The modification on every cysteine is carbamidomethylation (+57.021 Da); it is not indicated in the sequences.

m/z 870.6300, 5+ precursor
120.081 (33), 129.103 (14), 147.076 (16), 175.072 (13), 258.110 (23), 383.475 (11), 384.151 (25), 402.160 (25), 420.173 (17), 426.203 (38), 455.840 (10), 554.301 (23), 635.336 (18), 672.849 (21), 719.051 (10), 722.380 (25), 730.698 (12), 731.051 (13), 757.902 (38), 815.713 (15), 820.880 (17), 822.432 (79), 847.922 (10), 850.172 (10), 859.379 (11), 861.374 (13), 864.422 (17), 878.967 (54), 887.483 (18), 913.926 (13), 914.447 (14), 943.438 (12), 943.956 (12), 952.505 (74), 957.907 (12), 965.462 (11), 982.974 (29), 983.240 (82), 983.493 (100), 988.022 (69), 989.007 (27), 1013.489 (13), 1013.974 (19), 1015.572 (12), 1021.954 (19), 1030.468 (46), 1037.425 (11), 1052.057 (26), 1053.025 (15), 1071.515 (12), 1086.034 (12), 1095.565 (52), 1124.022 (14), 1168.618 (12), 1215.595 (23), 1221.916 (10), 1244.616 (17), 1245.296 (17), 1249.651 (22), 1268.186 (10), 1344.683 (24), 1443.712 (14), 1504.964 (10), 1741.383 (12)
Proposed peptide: SSTGSPTSPLNAEKLESEEDVSQAFLEAVAEEKPHVKPYF selected as M+1, 80% / SSTGSPTSPLN(+0.98)AEKLESEEDVSQAFLEAVAEEKPHVKPYF, 10%
A deamidated peptide is hard to tell from a heavier isotope of the unmodified one.
Source protein: Myosin light chain kinase, smooth muscle (MYLK, Q15746)
Protein positions: 1772-1811
Taxon: Homo sapiens
Measured neutral mass: 4348.114 Da (M+1 peak)
Interpreted peaks under the best match:
426.203	y3
554.301	y4
887.483	y7
1015.572	y8
1344.683	y11
672.849	y11++
722.380	y12++
757.902	y13++
822.432	y14++
878.967	y15++
952.505	y16++
635.336	y16+++
988.022	y17++
1052.057	y18++
1095.565	y19++
175.072	b2
420.173	b5
1030.468	b20++
258.110	b3-H2O
402.160	b5-H2O
1021.954	b20-NH3++
147.076	a2
120.081	F immonium

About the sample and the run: Biological source: Homo sapiens. Dissociation method: HCD.